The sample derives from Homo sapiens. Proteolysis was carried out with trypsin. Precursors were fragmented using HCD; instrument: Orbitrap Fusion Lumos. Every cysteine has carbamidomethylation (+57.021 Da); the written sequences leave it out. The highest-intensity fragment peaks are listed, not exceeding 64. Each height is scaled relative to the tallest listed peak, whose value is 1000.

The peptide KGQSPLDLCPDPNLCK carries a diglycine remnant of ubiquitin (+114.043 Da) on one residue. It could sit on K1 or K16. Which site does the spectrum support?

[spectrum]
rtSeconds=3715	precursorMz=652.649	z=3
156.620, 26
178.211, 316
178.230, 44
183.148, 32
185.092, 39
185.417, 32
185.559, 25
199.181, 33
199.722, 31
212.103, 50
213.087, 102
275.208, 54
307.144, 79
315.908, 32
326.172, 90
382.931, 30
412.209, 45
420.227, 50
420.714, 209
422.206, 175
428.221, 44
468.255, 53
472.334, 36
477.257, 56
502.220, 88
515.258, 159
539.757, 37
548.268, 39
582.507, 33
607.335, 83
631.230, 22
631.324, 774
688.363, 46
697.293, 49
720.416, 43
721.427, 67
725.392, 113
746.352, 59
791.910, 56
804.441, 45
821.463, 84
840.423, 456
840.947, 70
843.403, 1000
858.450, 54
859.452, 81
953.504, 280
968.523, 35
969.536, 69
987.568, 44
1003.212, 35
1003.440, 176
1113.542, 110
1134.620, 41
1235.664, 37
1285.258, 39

The modification sits at K1, so the peptide is K[+114.0429]GQSPLDLCPDPNLCK. A modification at K1 accounts for y5 at 631.324, b7 at 840.423 and y7 at 843.403, whereas one at K16 does not.

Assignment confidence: 99%
Ion assignments: 843.403 -> y7, 631.324 -> y5, 840.423 -> b7, 953.504 -> b8, 420.714 -> b7++, 1003.440 -> y8, 422.206 -> y7++, 515.258 -> b4, 725.392 -> b6, 1113.542 -> b9, 213.087 -> internal PD, 326.172 -> internal PLD, 502.220 -> y8++, 307.144 -> y2, 746.352 -> y6, 477.257 -> b8++, 468.255 -> b8-H2O++, 212.103 -> internal PN, 420.227 -> y3, 697.293 -> internal PDPNLC, 428.221 -> b3, 548.268 -> b9-H2O++, 185.092 -> internal SP